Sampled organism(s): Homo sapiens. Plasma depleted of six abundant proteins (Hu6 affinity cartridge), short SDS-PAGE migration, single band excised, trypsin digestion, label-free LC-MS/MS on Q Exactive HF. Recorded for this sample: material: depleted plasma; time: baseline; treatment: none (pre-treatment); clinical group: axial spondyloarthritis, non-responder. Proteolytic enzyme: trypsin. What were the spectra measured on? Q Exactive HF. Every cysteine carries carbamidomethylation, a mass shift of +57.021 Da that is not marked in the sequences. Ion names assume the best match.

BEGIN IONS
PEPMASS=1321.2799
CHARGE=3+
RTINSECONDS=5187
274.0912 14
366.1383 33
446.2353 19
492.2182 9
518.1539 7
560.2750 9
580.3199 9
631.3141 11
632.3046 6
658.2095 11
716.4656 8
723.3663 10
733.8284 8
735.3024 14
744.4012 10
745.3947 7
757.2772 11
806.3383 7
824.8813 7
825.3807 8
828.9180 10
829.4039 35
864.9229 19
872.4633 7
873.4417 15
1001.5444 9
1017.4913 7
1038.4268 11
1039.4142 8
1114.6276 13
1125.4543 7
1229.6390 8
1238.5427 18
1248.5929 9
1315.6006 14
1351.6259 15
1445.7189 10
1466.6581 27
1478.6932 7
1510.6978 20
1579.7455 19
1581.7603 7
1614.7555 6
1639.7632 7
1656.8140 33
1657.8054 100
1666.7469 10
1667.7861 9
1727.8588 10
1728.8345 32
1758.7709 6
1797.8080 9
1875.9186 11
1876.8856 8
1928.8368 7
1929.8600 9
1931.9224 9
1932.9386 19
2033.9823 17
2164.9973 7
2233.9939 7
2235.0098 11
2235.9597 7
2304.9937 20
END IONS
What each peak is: 446.2353 (y4); 492.2182 (b4); 560.2750 (y5); 631.3141 (y6); 723.3663 (y13^2+); 733.8284 (b13^2+); 735.3024 (b6); 744.4012 (y7); 806.3383 (b7); 824.8813 (b15-H2O^2+); 825.3807 (b15-NH3^2+); 829.4039 (y15^2+); 864.9229 (y16^2+); 873.4417 (y8); 1001.5444 (y9); 1017.4913 (y19^2+); 1038.4268 (b9); 1114.6276 (y10); 1125.4543 (b10); 1229.6390 (y11); 1238.5427 (b11); 1248.5929 (y23^2+); 1315.6006 (p-NH3^3+); 1351.6259 (b12); 1445.7189 (y13); 1466.6581 (b13); 1579.7455 (b14); 1639.7632 (y15-H2O); 1657.8054 (y15); 1666.7469 (b15); 1728.8345 (y16); 1758.7709 (b32^2+); 1797.8080 (b16); 1875.9186 (y17); 1928.8368 (b17); 1932.9386 (y18); 2033.9823 (y19); 2164.9973 (y20); 2233.9939 (b20); 2235.0098 (b20 13C); 2304.9937 (b21)
Sequences that fit:
* YRGDQDATMSILDISMMTGFAPDTDDLKQ(+0.98)LANGVDR - 90%
* YRGDQDATMSILDISMMTGFAPDTDDLKQLAN(+0.98)GVDR - 5%
The doubt is over which residue is modified.
PTMs: deamidation on Q29 | Molecular formula: C166H265N45O61S3 | Calculated monoisotopic mass: 3960.8180 Da | Intensity explained: 70% | Backbone bonds with an ion: 25 of 35 | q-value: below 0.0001 | Source protein: Complement C3 (C3, P01024) | Residues: 1392-1427 | Neutral mass: 3960.818 Da